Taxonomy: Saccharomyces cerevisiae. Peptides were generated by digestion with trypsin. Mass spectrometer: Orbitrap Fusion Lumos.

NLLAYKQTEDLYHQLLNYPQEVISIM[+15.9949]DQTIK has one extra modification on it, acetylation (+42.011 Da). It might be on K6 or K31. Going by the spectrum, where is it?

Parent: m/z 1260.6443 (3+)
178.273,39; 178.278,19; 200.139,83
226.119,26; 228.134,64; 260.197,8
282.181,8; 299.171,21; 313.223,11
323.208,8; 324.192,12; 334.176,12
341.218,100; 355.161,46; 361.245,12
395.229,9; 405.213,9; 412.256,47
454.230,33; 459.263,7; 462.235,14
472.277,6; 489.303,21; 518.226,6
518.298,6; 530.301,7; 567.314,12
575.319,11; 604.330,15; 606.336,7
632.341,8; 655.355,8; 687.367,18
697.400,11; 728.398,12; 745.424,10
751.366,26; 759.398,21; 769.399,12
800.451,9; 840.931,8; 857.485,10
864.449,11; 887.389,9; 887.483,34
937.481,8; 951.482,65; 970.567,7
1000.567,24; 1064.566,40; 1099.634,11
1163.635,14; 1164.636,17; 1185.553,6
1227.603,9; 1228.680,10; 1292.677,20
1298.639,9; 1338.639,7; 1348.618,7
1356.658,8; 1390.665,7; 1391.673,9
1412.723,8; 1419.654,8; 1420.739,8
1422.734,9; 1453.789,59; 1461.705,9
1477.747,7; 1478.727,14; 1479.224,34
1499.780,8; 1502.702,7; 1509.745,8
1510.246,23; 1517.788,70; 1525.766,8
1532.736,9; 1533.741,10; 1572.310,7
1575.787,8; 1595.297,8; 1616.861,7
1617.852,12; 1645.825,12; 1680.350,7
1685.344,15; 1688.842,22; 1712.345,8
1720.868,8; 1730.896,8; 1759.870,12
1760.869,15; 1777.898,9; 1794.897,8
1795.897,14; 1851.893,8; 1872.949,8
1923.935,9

Placement on K6 fits y8 at 951.482, y9 at 1064.566 and y13 at 1517.788; placement on K31 does not. The site is K6: NLLAYK[+42.0106]QTEDLYHQLLNYPQEVISIM[+15.9949]DQTIK.

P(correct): 0.90
Ion assignments: a2 at 200.139; PQ internal at 226.119; b2 at 228.134; y2 at 260.197; K[+42.0106]Q internal at 299.171; a3 at 313.223; b3-18 at 323.208; b3-17 at 324.192; YK[+42.0106] internal at 334.176; b3 at 341.218; PQE internal at 355.161; y3 at 361.245; b4-17 at 395.229; AYK[+42.0106] internal at 405.213; b4 at 412.256; PQEV internal at 454.230; YK[+42.0106]Q internal at 462.235; y4-17 at 472.277; y4 at 489.303; YPQE internal at 518.226; LAYK[+42.0106] internal at 518.298; PQEVI internal at 567.314; b5 at 575.319; y5 at 604.330; y6-64 at 687.367; b6-17 at 728.398; b6 at 745.424; y6 at 751.366; y13^2 at 759.398; y7-64 at 800.451; y14^2 at 840.931; y7 at 864.449; y8-64 at 887.483; y8 at 951.482; y9-64 at 1000.567; y9 at 1064.566; y10-64 at 1099.634; y10 at 1163.635; y10 M+1 at 1164.636; y11-64 at 1228.680; y11 at 1292.677; y12 at 1420.739; y13-64 at 1453.789; y13-18 at 1499.780; y25-17^2 at 1509.745; y25-17^2 M+1 at 1510.246; y13 at 1517.788; y14-64 at 1616.861; y14-64 M+1 at 1617.852; y15-64 at 1730.896; b14 at 1759.870; b29^2 at 1760.869; y15 at 1794.897; y15 M+1 at 1795.897; b15 at 1872.949